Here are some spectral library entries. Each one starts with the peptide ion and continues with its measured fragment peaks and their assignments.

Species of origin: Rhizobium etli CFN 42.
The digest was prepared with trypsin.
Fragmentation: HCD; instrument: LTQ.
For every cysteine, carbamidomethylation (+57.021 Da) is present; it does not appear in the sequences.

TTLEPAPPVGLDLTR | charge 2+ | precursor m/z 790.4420
{126.181, 3},{129.111, 9},{141.103, 2} internal-PA-CO,{159.093, 3},{159.114, 3},{169.098, 4} internal-PA,{175.108, 3} a2,{175.120, 5} y1,
{178.258, 6},{178.268, 8},{185.093, 8} b2-H2O,{203.104, 8} b2,{215.140, 4} internal-TL,{243.135, 9} internal-LE,{298.178, 24} b3-H2O,{316.188, 5} b3,
{342.186, 3},{389.253, 4} y3,{417.236, 4} a4,{427.220, 3} b4-H2O,{435.757, 3} y8(2+),{445.232, 9} b4,{484.284, 55} y9(2+),{568.330, 4} y11(2+),
{613.322, 3} b6,{674.386, 5} y6,{703.376, 2},{804.429, 3},{824.479, 3},{870.508, 8} y8,{967.561, 41} y9,{1008.598, 3},
{1038.600, 7} y10,{1079.637, 2},{1080.537, 12},{1135.652, 100} y11,{1166.673, 3},{1246.693, 2} y12-H2O,{1264.696, 7} y12,{1377.779, 3} y13
Match confidence: firm, 99%

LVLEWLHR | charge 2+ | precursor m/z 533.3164
{110.072, 2} immonium H,{120.082, 3},{129.111, 11},{143.090, 2},{159.093, 3} immonium W,{160.117, 2},{175.120, 14} y1,{178.261, 6},
{185.166, 62} a2,{213.161, 36} b2,{215.140, 6} internal-LE-CO,{243.135, 7} internal-LE,{271.149, 5},{306.176, 3} y4(2+),{312.179, 10} y2,{326.245, 5} b3,
{342.185, 3},{345.226, 2},{361.692, 3} y5-H2O(2+),{370.698, 3} y5(2+),{425.264, 12} y3,{427.240, 24} y6(2+),{429.215, 3} internal-LEW,{455.289, 3} b4,
{476.774, 7} y7(2+),{478.229, 2},{518.351, 3},{577.297, 4},{611.344, 38} y4,{617.418, 3},{618.422, 3},{722.376, 2} y5-H2O,
{724.365, 5},{740.387, 41} y5,{791.547, 5},{795.403, 4},{836.447, 3} y6-NH3,{853.472, 100} y6,{952.541, 9} y7,{967.523, 2}
Match confidence: firm, 99%

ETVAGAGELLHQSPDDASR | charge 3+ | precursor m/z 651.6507
{140.071, 6},{175.120, 5} y1,{178.266, 16},{185.093, 10} internal-SP,{195.077, 9},{203.103, 9} a2,{213.088, 31} b2-H2O,{231.099, 16} b2,
{266.151, 12},{284.162, 6},{294.146, 28},{312.157, 35} b3-H2O,{330.167, 8} b3,{333.190, 15} y3,{383.194, 12} b4-H2O,{440.216, 13} b5-H2O,
{448.217, 11} y4,{506.728, 18} y9(2+),{563.274, 7} y10(2+),{595.841, 6},{619.813, 9} y11(2+),{660.297, 19} y6,{678.361, 9},{712.845, 36} y13(2+),
{747.330, 33} y7,{748.367, 21} y14(2+),{749.392, 7},{767.867, 6} y15-H2O(2+),{776.874, 100} y15(2+),{803.386, 5} y16-H2O(2+),{803.882, 6} y16-NH3(2+),{806.424, 5},
{812.393, 88} y16(2+),{858.365, 8} y8-NH3,{861.927, 23} y17(2+),{875.388, 30} y8,{877.465, 5},{1012.448, 45} y9,{1125.533, 14} y10,{1238.615, 5} y11
Match confidence: firm, 99%

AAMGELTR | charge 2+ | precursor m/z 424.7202
{115.087, 23} a2,{127.087, 5},{129.111, 12},{143.082, 13} b2,{145.098, 24},{157.135, 9},{158.093, 3} y1-NH3,{173.093, 18},
{175.091, 6},{175.120, 17} y1,{178.264, 4},{185.130, 4},{189.070, 4} internal-MG,{229.102, 3},{232.142, 3},{259.141, 4} y2-NH3,
{276.168, 5} y2,{286.178, 3},{300.191, 3},{318.113, 4} internal-MGE,{329.681, 4},{331.211, 4},{332.190, 4},{353.683, 3} y6(2+),
{385.258, 10},{389.253, 14} y3,{416.252, 8},{491.242, 17},{518.296, 12} y4,{545.308, 3},{557.306, 3} y5-H2O,{558.383, 3},
{562.280, 36},{575.318, 100} y5,{590.281, 3},{599.373, 5},{675.364, 34},{706.359, 66} y6,{746.402, 4},{777.397, 10} y7
Match confidence: firm, 99%

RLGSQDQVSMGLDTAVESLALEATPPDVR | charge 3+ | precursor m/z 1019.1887
{120.082, 11},{129.111, 29},{136.077, 8},{175.120, 23} y1,{178.264, 31},{272.174, 14},{274.189, 46} y2,{456.295, 8},
{580.289, 7} b11(2+),{583.323, 100} y5,{629.384, 11},{684.371, 29} y6,{735.858, 9} b14-H2O(2+),{744.863, 12} b14(2+),{755.409, 28} y7,{771.376, 14} b15-H2O(2+),
{780.381, 12} b15(2+),{829.918, 7} b16(2+),{856.461, 8},{884.456, 50} b8,{894.436, 7} b17(2+),{928.948, 12} b18-H2O(2+),{937.958, 7} b18(2+),{953.508, 22},
{968.566, 10},{971.493, 7} b9,{985.493, 9} b19-H2O(2+),{997.537, 28} y9,{1009.584, 13},{1030.013, 7} b20(2+),{1068.575, 29} y10,{1102.538, 16} b10,
{1159.557, 8} b11,{1255.722, 8},{1268.695, 10} y12,{1272.644, 12} b12,{1321.630, 11},{1387.666, 8} b13,{1397.734, 10} y13,{1559.760, 10} b15
Match confidence: firm, 99%